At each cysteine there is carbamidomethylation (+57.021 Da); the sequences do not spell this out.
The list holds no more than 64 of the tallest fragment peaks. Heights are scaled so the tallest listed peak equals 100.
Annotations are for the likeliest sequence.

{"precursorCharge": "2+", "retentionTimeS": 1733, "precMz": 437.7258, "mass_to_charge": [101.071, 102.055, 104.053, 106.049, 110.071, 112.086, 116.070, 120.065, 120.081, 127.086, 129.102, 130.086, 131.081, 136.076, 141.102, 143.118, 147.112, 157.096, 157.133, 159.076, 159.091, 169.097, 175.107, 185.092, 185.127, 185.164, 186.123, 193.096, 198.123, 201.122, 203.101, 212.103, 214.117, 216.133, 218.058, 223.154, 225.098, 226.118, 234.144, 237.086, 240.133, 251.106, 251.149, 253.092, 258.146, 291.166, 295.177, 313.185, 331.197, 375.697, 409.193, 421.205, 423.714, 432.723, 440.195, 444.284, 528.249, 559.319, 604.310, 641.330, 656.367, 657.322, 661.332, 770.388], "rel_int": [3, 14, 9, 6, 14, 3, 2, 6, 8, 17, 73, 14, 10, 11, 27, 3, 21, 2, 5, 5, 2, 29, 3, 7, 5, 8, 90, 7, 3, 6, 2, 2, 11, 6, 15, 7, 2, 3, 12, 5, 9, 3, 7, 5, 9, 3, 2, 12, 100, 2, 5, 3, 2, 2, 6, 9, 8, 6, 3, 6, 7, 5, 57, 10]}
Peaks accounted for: 129.102 -> y1-H2O | 130.086 -> y1-NH3 | 147.112 -> y1 | 157.096 -> int. VG | 185.092 -> int. PS | 186.123 -> a2 | 214.117 -> b2 | 216.133 -> y2-H2O | 218.058 -> int. GC | 234.144 -> y2 | 313.185 -> y3-H2O | 331.197 -> y3 | 444.284 -> y4 | 604.310 -> y5 | 661.332 -> y6
Top candidate: NVGCIPSK
Conf.: 99%
Elemental formula: C36H63N11O12S
Calculated mass: 873.4378 Da
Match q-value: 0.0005
Precursor neutral mass: 873.437 Da
Residues whose order the peaks leave open: N1-V2

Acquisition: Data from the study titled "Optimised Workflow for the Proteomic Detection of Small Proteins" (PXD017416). This one is from Bacillus subtilis subsp. subtilis str. 168. Conditions of this sample: strain: 168 trp+; material: cells (intracellular proteins); extract: Lys-C digest; method: Q Exactive, HCD. How were the ions fragmented? By HCD.